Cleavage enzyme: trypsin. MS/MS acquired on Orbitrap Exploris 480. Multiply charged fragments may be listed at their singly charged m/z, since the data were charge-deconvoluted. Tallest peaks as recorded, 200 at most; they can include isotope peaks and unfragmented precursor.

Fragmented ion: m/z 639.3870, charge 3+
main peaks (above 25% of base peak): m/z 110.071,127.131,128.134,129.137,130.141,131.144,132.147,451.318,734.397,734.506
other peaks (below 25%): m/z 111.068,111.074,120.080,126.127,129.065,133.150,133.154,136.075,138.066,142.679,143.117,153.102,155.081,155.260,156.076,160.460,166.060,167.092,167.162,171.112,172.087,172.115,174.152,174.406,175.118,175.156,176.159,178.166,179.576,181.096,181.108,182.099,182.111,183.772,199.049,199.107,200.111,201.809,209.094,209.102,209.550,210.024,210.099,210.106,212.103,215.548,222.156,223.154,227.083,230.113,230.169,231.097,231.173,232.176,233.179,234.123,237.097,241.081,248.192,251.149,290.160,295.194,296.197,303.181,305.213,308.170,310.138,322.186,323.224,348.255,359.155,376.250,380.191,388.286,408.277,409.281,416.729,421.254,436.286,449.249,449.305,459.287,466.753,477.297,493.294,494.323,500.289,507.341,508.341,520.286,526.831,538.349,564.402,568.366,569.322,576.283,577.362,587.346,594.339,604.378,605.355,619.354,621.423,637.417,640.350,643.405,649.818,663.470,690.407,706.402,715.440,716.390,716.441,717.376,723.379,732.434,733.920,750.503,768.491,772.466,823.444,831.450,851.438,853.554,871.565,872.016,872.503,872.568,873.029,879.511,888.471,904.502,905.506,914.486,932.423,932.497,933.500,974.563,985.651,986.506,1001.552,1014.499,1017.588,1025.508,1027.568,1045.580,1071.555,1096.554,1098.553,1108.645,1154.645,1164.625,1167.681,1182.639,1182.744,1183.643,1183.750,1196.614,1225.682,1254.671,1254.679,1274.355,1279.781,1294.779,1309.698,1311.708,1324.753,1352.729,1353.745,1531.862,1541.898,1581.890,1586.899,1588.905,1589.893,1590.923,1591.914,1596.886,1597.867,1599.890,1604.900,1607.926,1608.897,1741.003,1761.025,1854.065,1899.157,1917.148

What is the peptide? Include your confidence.
[+304.2071]-ATQEPTLHAVIK[+304.2071]
Conf.: 99%

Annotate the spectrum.
imm(H) (110.071); imm(H) iso1 (111.074); reporter (126.127); reporter (127.131); reporter (128.134); reporter (129.137); reporter (130.141); reporter (131.144); reporter (132.147); reporter (133.150); reporter (133.154); internal AV-CO (143.117); internal AV (171.112); internal AV iso1 (172.115); internal PT-H2O (181.096); internal HA-CO (181.108); internal PT-H2O iso1 (182.099); internal HA-CO iso1 (182.111); internal PT (199.107); internal PT iso1 (200.111); internal HA (209.102); internal TQ-H2O (212.103); internal LH-CO (223.154); internal TQ (230.113); internal LH (251.149); tag ion (305.213); internal HAV (308.170); internal LHA (322.186); a1 (348.255); internal TQE (359.155); b1 (376.250); internal LHAV (421.254); y5^2 (436.286); internal PTLH (449.249); a2 (449.305); y1 (451.318); b2-H2O (459.287); b2 (477.297); internal PTLHA (520.286); y2 (564.402); a3 (577.362); b3-H2O (587.346); b3 (605.355); internal PTLHAV (619.354); y3 (663.470); a4 (706.402); b4-H2O (716.390); b4-NH3 (717.376); b4 (734.397); y4 (734.506); b5 (831.450); y5 (871.565); y5 iso1 (872.568); a6 (904.502); b6-H2O (914.486); b6 (932.497); a7 (1017.588); b7-H2O (1027.568); b7 (1045.580); a8 (1154.645); b8-H2O (1164.625); b8 (1182.639); y8 (1182.744); b8 iso1 (1183.643)

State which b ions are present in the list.
b1, b2, b3, b4, b5, b6, b7 and b8.